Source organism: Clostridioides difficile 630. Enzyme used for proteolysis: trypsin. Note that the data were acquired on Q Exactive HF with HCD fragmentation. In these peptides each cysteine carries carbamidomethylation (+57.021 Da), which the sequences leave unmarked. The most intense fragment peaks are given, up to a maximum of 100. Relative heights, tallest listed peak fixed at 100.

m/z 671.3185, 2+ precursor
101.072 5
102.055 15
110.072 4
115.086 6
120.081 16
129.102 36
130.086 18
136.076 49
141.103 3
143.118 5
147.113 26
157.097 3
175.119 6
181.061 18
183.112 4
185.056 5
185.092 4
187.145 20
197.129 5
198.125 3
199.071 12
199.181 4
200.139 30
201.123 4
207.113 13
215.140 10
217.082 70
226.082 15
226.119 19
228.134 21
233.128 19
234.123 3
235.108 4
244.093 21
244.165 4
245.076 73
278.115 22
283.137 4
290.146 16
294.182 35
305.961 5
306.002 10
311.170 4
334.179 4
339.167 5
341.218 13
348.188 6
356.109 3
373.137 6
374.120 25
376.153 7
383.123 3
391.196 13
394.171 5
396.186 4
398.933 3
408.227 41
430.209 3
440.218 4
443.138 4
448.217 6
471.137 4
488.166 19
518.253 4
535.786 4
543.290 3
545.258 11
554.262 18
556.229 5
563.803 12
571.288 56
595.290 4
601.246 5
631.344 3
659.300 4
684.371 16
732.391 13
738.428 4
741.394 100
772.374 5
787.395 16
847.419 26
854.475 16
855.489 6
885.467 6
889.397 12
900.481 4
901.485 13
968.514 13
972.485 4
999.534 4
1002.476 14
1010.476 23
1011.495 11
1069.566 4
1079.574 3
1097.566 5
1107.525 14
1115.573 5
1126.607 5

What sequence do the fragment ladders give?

The precursor m/z of 671.3185 at charge 2+ translates to a neutral mass of 1340.622 Da.

y series (read from the C-terminus; start 19.018, water plus a proton):
y1 147.113: +128.095 = K
y2 294.182: +147.069 = F
y3 408.227: +114.045 = N
y4 571.288: +163.061 = Y
y5 684.371: +113.083 = L/I
y6 741.394: +57.023 = G
y7 854.475: +113.081 = L/I
y8 968.514: +114.039 = N
y9 1097.566: +129.052 = E
Subtracting the last y ion from MH+: 244.06 = possibly D + E

Beginning at a proton (1.007), read the b ions from the N-terminus:
b2 245.076: +244.069 = possibly D + E, or M(+15.99) + P
b3 374.120: +129.044 = E
b4 488.166: +114.046 = N
b5 601.246: +113.080 = L/I

Together the steps give <gap 244.069>ENLGLYNFK, with each open stretch written as its mass. L is written for L/I.

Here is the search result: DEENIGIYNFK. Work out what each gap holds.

244.069 = DE (calculated 244.070)
Its calculated mass is 1340.625 Da, and the precursor gives 1340.622.

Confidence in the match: very high
Fragment annotation: immonium E 102.055 | immonium F 120.081 | y1-18 129.102 | y1-17 130.086 | immonium Y 136.076 | y1 147.113 | internal-NI-28 200.139 | a2 217.082 | internal-EN-18 226.082 | internal-NI 228.134 | internal-EN 244.093 | b2 245.076 | internal-YN 278.115 | y2 294.182 | y5-17^2 334.179 | b3-18 356.109 | internal-EEN 373.137 | b3 374.120 | y3-17 391.196 | y3 408.227 | internal-GIYN 448.217 | b4-17 471.137 | b4 488.166 | y4-17 554.262 | y4 571.288 | b5 601.246 | y5 684.371 | y6 741.394 | y7 854.475 | y8 968.514 | y9 1097.566